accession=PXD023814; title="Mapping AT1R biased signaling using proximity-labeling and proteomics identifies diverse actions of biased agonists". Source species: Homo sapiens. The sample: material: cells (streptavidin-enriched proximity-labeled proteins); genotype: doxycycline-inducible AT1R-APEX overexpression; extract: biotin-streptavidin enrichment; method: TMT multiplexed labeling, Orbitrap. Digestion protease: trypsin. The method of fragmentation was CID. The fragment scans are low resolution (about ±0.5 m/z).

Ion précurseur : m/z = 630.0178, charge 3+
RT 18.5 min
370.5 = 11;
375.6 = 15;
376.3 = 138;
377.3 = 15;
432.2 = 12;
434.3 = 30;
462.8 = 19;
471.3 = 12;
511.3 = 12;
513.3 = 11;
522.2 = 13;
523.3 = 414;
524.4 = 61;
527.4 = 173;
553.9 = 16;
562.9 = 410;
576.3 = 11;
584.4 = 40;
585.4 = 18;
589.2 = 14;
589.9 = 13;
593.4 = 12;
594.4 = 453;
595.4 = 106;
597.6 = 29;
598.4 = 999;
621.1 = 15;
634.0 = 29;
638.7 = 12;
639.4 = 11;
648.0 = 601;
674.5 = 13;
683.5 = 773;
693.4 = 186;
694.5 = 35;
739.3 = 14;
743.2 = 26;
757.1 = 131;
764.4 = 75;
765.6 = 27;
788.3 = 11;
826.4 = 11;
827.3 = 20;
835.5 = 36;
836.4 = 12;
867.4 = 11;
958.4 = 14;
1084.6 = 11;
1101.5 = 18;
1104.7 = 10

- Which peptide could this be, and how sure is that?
  (tmt)-GSHLDQGEAAVAFK(tmt), probability 99%

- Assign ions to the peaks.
  * 598.4 = b10 2+
* 683.5 = b12 2+
* 648.0 = b11 2+
* 594.4 = y3
* 523.3 = y2
* 562.9 = b9 2+
* 693.4 = y4
* 527.4 = b8 2+
* 376.3 = y1
* 757.1 = b13 2+
* 595.4 = y3 13C
* 764.4 = y5
* 524.4 = y2 13C
* 835.5 = y6
* 694.5 = y4 13C
* 434.3 = b6 2+
* 765.6 = y5 13C
* 377.3 = y1 13C
* 836.4 = y6 13C

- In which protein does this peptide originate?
  Epidermal growth factor receptor kinase substrate 8 (EPS8, Q12929), residues 501 to 514.

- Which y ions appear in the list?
  y1, y2, y3, y4, y5 and y6.